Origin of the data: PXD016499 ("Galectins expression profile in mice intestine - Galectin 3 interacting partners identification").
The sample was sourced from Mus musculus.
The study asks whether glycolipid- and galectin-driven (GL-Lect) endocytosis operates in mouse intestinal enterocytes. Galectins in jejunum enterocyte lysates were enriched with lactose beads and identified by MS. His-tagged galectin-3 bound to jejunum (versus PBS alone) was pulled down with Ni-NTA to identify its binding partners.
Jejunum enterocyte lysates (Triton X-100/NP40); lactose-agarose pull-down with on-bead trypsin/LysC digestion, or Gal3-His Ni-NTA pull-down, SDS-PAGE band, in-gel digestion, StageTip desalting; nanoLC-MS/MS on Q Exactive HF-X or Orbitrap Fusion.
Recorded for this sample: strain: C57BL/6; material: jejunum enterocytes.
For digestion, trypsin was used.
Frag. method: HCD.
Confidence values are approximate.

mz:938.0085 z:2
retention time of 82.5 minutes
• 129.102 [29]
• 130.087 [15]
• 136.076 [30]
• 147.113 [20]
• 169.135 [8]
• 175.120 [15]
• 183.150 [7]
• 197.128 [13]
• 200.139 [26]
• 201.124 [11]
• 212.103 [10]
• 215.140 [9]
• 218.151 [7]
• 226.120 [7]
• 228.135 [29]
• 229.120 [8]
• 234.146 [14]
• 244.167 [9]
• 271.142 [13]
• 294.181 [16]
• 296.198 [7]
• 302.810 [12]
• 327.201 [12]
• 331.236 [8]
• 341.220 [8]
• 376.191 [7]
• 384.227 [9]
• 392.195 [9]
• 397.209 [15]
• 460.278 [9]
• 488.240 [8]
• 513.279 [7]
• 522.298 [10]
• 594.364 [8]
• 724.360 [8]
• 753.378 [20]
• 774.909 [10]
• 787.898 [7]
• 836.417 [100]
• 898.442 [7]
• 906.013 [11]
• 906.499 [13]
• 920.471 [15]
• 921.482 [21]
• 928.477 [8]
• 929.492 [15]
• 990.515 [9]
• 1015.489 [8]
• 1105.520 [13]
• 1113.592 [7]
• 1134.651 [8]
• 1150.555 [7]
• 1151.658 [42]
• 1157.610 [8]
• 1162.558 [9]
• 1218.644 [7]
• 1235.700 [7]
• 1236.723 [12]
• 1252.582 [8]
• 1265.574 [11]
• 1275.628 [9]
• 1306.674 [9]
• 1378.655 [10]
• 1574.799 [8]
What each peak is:
147.113  y1+
218.151  y2+
331.236  y3+
460.278  y4+
1306.674  y11+
774.909  y13++
228.135  b2+
327.201  b3+
129.102  y1-H2O+
130.087  y1-NH3+
201.124  y2-NH3+
200.139  a2+
906.013  parent-CH4SO++
929.492  parent-NH3++
Suggested sequence: NLVNKEVMQM[Oxidation]LVELAK
Reliability: 0.70
Competing matches: NLVNKEVM[Oxidation]QMLVELAK 0.30
Same sequence; the site is what is uncertain.